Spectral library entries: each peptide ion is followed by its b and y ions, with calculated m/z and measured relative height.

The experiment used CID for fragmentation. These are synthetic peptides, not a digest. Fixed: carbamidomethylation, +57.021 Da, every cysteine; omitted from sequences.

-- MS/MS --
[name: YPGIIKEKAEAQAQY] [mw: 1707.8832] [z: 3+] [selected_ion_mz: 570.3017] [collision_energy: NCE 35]
(182.081 6) y1
(261.123 1) b2
(310.140 1) y2
(318.145 1) b3
(381.177 1) y3
(401.229 1) b7 2+
(431.229 1) b4
(465.276 1) b8 2+
(500.795 2) b9 2+
(509.235 1) y4
(519.249 1) y9 2+
(544.313 1) b5
(565.316 1) b10 2+
(580.273 1) y5
(583.296 1) y10 2+
(600.835 2) b11 2+
(639.838 2) y11 2+
(664.864 13) b12 2+
(672.408 1) b6
(696.380 1) y12 2+
(700.383 17) b13 2+
(709.315 3) y6
(724.891 6) y13 2+
(764.412 100) b14 2+
(773.417 4) y14 2+
(780.352 1) y7
(801.451 1) b7
(908.447 1) y8
(929.545 1) b8
(1000.583 1) b9
(1037.490 1) y9
(1129.625 1) b10
(1328.721 1) b12
(1399.758 1) b13

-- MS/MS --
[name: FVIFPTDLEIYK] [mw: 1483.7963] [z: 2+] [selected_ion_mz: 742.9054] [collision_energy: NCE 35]
(247.144 13) b2
(310.176 1) y2
(360.228 17) b3
(423.260 1) y3
(441.234 1) y7 2+
(489.761 12) y8 2+
(507.297 15) b4
(552.303 1) y4
(563.295 9) y9 2+
(604.349 2) b5
(619.837 6) y10 2+
(665.387 2) y5
(669.371 1) y11 2+
(705.397 1) b6
(780.414 1) y6
(820.424 1) b7
(881.461 3) y7
(933.508 1) b8
(978.514 100) y8
(1062.551 1) b9
(1125.583 46) y9
(1175.635 2) b10
(1238.667 26) y10
(1337.735 1) y11
(1338.698 1) b11

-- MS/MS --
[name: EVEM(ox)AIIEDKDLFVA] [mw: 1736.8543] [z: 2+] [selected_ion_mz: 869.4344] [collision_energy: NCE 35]
(336.192 1) y3
(358.161 1) b3
(404.216 1) y7 2+
(449.276 1) y4
(505.196 2) b4
(525.279 1) y9 2+
(564.303 1) y5
(576.233 3) b5
(617.340 1) y11 2+
(645.300 4) b11 2+
(689.317 17) b6
(692.398 5) y6
(701.842 17) b12 2+
(755.379 3) y13 2+
(775.376 87) b13 2+
(802.401 23) b7
(807.425 6) y7
(824.911 100) b14 2+
(931.444 7) b8
(936.467 5) y8
(1046.471 3) b9
(1049.551 8) y9
(1162.635 2) y10
(1174.566 2) b10
(1233.672 1) y11
(1289.593 3) b11
(1380.708 1) y12
(1402.677 12) b12
(1549.745 9) b13
(1648.814 1) b14

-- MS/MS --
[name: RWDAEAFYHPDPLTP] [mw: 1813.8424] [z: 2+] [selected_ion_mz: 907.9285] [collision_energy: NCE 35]
(330.202 1) y3
(343.188 1) b2
(427.255 12) y4
(438.704 1) b7 2+
(458.215 11) b3
(470.232 1) y8 2+
(529.252 1) b4
(542.282 2) y5
(579.285 1) y10 2+
(588.765 9) b9 2+
(637.291 4) b10 2+
(639.335 15) y6
(658.294 9) b5
(679.325 1) y12 2+
(694.805 94) b11 2+
(729.331 5) b6
(743.331 7) b12 2+
(776.394 12) y7
(799.873 61) b13 2+
(850.397 100) b14 2+
(876.400 19) b7
(939.457 5) y8
(1039.463 33) b8
(1086.526 2) y9
(1157.563 5) y10
(1176.522 80) b9
(1273.575 1) b10
(1286.605 1) y11
(1357.642 9) y12
(1388.602 60) b11
(1472.669 1) y13
(1485.655 1) b12
(1598.739 1) b13
(1658.749 1) y14

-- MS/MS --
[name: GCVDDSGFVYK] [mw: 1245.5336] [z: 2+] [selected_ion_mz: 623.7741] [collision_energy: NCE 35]
(218.059 18) b2
(310.176 34) y2
(317.128 16) b3
(350.687 1) y6 2+
(408.200 1) y7 2+
(409.245 17) y3
(432.155 5) b4
(465.714 1) y8 2+
(515.248 6) y9 2+
(547.182 11) b5
(556.313 5) y4
(595.263 8) y10 2+
(613.334 8) y5
(634.214 2) b6
(691.235 3) b7
(700.366 16) y6
(815.393 13) y7
(838.304 10) b8
(930.420 100) y8
(937.372 44) b9
(1029.489 71) y9
(1100.435 23) b10

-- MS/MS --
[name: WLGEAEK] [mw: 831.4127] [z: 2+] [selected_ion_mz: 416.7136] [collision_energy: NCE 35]
(147.113 2) y1
(276.155 1) y2
(300.171 34) b2
(323.674 1) y6 2+
(347.193 3) y3
(357.192 1) b3
(476.235 1) y4
(486.235 1) b4
(533.257 100) y5
(557.272 1) b5
(646.341 12) y6
(686.314 1) b6

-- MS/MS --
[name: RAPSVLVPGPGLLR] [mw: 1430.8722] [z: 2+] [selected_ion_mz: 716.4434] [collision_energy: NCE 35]
(228.146 8) b2
(288.203 3) y2
(325.198 1) b3
(355.221 1) y7 2+
(362.229 2) b7 2+
(401.287 2) y3
(412.230 6) b4
(439.266 1) b9 2+
(458.309 10) y4
(461.298 1) y9 2+
(487.793 1) b10 2+
(510.832 2) y10 2+
(511.299 11) b5
(554.348 1) y11 2+
(555.361 9) y5
(572.846 2) b12 2+
(612.383 6) y6
(624.383 39) b6
(629.388 3) b13 2+
(638.393 4) y13 2+
(709.436 87) y7
(723.451 70) b7
(808.504 21) y8
(820.504 11) b8
(877.525 18) b9
(921.588 26) y9
(974.578 3) b10
(1020.656 11) y10
(1031.600 13) b11
(1107.688 7) y11
(1144.684 17) b12
(1204.741 100) y12
(1257.768 50) b13
(1275.778 58) y13

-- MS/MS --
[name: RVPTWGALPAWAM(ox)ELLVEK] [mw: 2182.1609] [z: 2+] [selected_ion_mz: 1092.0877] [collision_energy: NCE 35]
(375.224 9) y3
(454.277 5) b4
(488.308 10) y4
(525.298 1) b10 2+
(601.392 13) y5
(603.315 1) y10 2+
(618.338 4) b11 2+
(640.357 8) b5
(653.856 7) b12 2+
(697.378 4) b6
(708.384 2) y12 2+
(727.374 7) b13 2+
(730.435 6) y6
(768.415 18) b7
(772.413 1) y14 2+
(791.895 23) b14 2+
(848.437 39) b15 2+
(865.453 7) y15 2+
(877.470 6) y7
(881.499 100) b8
(904.979 30) b16 2+
(948.507 13) y8
(954.514 13) b17 2+
(964.503 5) y17 2+
(978.552 9) b9
(1014.037 5) y18 2+
(1019.035 15) b18 2+
(1049.589 35) b10
(1134.586 8) y9
(1205.623 4) y10
(1235.668 31) b11
(1302.676 38) y11
(1306.705 21) b12
(1415.760 6) y12
(1453.741 7) b13
(1486.797 2) y13
(1543.819 3) y14
(1582.783 11) b14
(1695.868 13) b15
(1729.898 1) y15
(1808.952 16) b16
(1830.946 1) y16
(1908.020 14) b17
(1927.999 4) y17

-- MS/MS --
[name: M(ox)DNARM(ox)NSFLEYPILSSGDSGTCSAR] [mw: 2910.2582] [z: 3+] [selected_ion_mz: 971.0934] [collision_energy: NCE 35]
(326.148 1) y6 2+
(333.188 3) y3
(377.113 1) b3
(427.177 2) y8 2+
(433.168 1) b7 2+
(493.219 7) y4
(499.204 2) y10 2+
(542.720 2) y11 2+
(550.218 6) b9 2+
(594.266 9) y5
(599.262 4) y12 2+
(604.251 4) b5
(606.760 8) b10 2+
(651.288 23) y6
(671.282 35) b11 2+
(704.330 59) y14 2+
(738.320 29) y7
(751.286 4) b6
(752.813 53) b12 2+
(785.862 20) y15 2+
(801.340 10) b13 2+
(850.383 8) y16 2+
(853.347 23) y8
(857.882 51) b14 2+
(865.329 7) b7
(910.368 67) y9
(914.424 100) b15 2+
(952.361 25) b8
(957.940 27) b16 2+
(980.459 2) y18 2+
(997.400 46) y10
(1023.975 4) y19 2+
(1029.967 17) b18 2+
(1084.432 82) y11
(1087.480 30) b19 2+
(1099.430 12) b9
(1130.996 24) b20 2+
(1154.515 3) y21 2+
(1159.507 11) b21 2+
(1197.516 31) y12
(1210.031 17) b22 2+
(1212.514 11) b10
(1232.565 3) y22 2+
(1290.046 5) b23 2+
(1310.600 8) y13
(1325.105 4) y24 2+
(1333.562 4) b24 2+
(1341.556 29) b11
(1369.081 3) b25 2+
(1382.619 4) y25 2+
(1407.653 51) y14
(1504.620 39) b12
(1570.717 10) y15
(1601.672 1) b13
(1699.759 3) y16
(1714.756 2) b14
(1827.840 1) b15

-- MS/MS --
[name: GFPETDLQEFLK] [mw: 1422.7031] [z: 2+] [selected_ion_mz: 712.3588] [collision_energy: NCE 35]
(205.097 1) b2
(260.197 1) y2
(302.150 1) b3
(389.229 1) y6 2+
(407.265 1) y3
(431.193 1) b4
(497.266 1) y8 2+
(532.240 1) b5
(536.308 1) y4
(561.787 1) y9 2+
(610.314 100) y10 2+
(647.267 1) b6
(664.366 1) y5
(683.848 1) y11 2+
(760.351 1) b7
(777.451 1) y6
(888.410 1) b8
(892.477 2) y7
(993.525 3) y8
(1017.452 1) b9
(1122.568 1) y9
(1164.521 1) b10
(1219.620 2) y10
(1277.605 1) b11

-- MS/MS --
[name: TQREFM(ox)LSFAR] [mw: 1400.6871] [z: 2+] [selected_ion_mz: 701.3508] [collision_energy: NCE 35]
(230.114 30) b2
(246.156 11) y2
(297.174 4) y5 2+
(331.666 7) b5 2+
(386.215 42) b3
(393.224 26) y3
(405.184 14) b6 2+
(444.226 5) y7 2+
(480.257 51) y4
(505.242 22) b8 2+
(515.257 47) b4
(578.776 55) b9 2+
(586.798 38) y9 2+
(593.341 40) y5
(650.827 29) y10 2+
(662.326 76) b5
(740.376 30) y6
(809.361 29) b6
(887.444 58) y7
(922.445 47) b7
(1009.477 39) b8
(1016.487 84) y8
(1156.546 61) b9
(1227.583 100) b10

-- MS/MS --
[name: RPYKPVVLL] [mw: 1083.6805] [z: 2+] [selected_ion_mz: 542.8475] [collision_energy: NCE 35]
(245.186 15) y2
(254.161 15) b2
(273.163 1) b4 2+
(321.690 1) b5 2+
(334.739 1) y6 2+
(344.254 2) y3
(416.271 1) y7 2+
(417.224 12) b3
(420.758 58) b7 2+
(443.323 1) y4
(477.300 100) b8 2+
(540.376 1) y5
(545.319 24) b4
(642.372 1) b5
(668.471 1) y6
(741.441 31) b6
(831.534 1) y7
(840.509 40) b7
(928.587 5) y8
(953.593 2) b8

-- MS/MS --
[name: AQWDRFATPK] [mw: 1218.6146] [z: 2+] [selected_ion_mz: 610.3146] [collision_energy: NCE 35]
(200.103 8) b2
(244.166 38) y2
(282.163 1) y5 2+
(345.213 7) y3
(360.214 2) y6 2+
(386.182 3) b3
(416.250 2) y4
(438.212 2) b7 2+
(488.735 7) b8 2+
(501.209 13) b4
(510.767 13) y8 2+
(537.262 5) b9 2+
(563.319 4) y5
(574.796 8) y9 2+
(657.310 6) b5
(719.420 27) y6
(804.379 5) b6
(834.447 8) y7
(875.416 22) b7
(976.464 100) b8
(1020.526 15) y8
(1073.516 6) b9
(1148.585 1) y9

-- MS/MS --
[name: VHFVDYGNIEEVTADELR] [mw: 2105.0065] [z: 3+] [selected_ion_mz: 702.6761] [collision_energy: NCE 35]
(209.126 1) y3 2+
(237.135 3) b2
(242.139 1) b4 2+
(288.203 19) y2
(302.158 1) y5 2+
(352.682 3) y6 2+
(381.184 1) b6 2+
(384.203 3) b3
(402.217 5) y7 2+
(417.246 25) y3
(466.717 12) b8 2+
(466.738 12) y8 2+
(483.271 4) b4
(523.259 18) b9 2+
(531.259 7) y9 2+
(532.273 77) y4
(587.780 40) b10 2+
(587.801 40) y10 2+
(598.298 9) b5
(603.310 100) y5
(644.823 10) y11 2+
(652.301 79) b11 2+
(673.333 10) y12 2+
(704.357 1) y6
(752.359 85) b13 2+
(754.865 5) y13 2+
(761.362 7) b6
(787.878 48) b14 2+
(803.426 43) y7
(812.378 3) y14 2+
(818.383 4) b7
(845.391 22) b15 2+
(909.913 29) b16 2+
(932.426 63) b8
(932.468 63) y8
(935.447 7) y16 2+
(966.455 39) b17 2+
(1045.510 23) b9
(1061.511 32) y9
(1174.553 8) b10
(1174.595 8) y10
(1288.638 1) y11
(1303.595 8) b11
(1402.664 3) b12